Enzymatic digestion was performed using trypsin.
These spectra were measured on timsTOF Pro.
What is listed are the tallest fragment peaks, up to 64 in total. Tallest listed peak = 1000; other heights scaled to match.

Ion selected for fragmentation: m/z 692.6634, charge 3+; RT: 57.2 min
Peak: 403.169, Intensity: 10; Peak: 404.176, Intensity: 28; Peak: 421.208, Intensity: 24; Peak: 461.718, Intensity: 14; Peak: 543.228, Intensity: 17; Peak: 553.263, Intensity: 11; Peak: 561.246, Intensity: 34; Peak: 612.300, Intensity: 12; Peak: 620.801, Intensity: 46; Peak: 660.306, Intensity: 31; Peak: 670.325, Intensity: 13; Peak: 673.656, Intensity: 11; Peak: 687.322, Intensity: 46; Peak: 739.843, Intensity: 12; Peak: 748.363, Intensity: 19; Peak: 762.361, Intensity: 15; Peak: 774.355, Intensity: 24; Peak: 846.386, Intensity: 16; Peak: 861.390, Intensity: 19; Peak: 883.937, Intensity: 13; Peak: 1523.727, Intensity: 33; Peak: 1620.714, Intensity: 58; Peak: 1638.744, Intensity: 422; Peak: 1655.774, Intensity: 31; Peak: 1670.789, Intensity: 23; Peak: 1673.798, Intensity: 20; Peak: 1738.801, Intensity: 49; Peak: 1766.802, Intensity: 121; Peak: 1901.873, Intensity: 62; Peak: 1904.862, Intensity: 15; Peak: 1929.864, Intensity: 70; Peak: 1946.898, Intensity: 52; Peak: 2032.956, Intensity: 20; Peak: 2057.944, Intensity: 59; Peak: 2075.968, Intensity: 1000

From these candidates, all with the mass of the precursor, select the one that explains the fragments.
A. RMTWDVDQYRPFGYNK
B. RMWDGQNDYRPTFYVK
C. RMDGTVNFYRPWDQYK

Chosen: C (RMDGTVNFYRPWDQYK).

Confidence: 99%
Peak annotations:
403.17 b3
421.21 y3-17
543.23 b5-18
553.26 y4
561.25 b5
620.80 b10^2
660.31 b6
762.36 b12^2
774.36 b7
1523.73 b12
1620.71 b13-18
1638.74 b13
1655.77 y13-18
1673.80 y13
1738.80 a14
1766.80 b14
1901.87 y15-18
1929.86 b15
2075.97 p